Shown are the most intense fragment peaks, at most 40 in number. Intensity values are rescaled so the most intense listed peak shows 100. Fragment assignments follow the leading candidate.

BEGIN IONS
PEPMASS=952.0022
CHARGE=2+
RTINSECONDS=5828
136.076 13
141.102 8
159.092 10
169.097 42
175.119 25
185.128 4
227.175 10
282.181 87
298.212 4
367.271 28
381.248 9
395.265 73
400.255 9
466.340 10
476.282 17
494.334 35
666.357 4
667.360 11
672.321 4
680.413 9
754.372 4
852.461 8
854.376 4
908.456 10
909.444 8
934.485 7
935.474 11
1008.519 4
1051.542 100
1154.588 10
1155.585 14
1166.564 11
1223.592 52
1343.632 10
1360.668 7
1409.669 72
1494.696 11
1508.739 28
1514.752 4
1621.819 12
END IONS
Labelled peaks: y1 +R (175.119); y4 +STL (476.282); y6 +YD (754.372); y9 +PSL (1051.542); y10 +D (1166.564); y11 +G (1223.592); y12 +W (1409.669); y13 +V (1508.739); y14 +L (1621.819); b2 +PA (169.097); b3 +L (282.181); b4 +L (395.265); b5 +V (494.334); b6 +W (680.413); b8 +GD (852.461); b14 (1514.752); a2 (141.102); a4 (367.271); a5 (466.340); AL internal (185.128); LL internal (227.175); ALL internal (298.212); imm Y (136.076); imm W (159.092)
Top hit: PALLVWGDPSLYDSTLR
Confidence: 99%
Runners-up: none in contention
Calculated mass: 1901.9887 Da; Intensity explained: 84%; Backbone bonds with an ion: 11 of 16; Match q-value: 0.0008; Protein: Precorrin-6A synthase [deacetylating] (Pden_2542, A1B535); Position in protein: 102-118; Protein's organism: Paracoccus denitrificans; Measured neutral mass: 1901.990 Da

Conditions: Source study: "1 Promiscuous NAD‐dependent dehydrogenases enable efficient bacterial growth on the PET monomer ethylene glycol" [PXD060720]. In terms of species, the sample is from Paracoccus denitrificans SD1. Sample conditions: material: cells. The protease here was trypsin. MS instrument: Orbitrap Exploris 480 | fragmentation: HCD.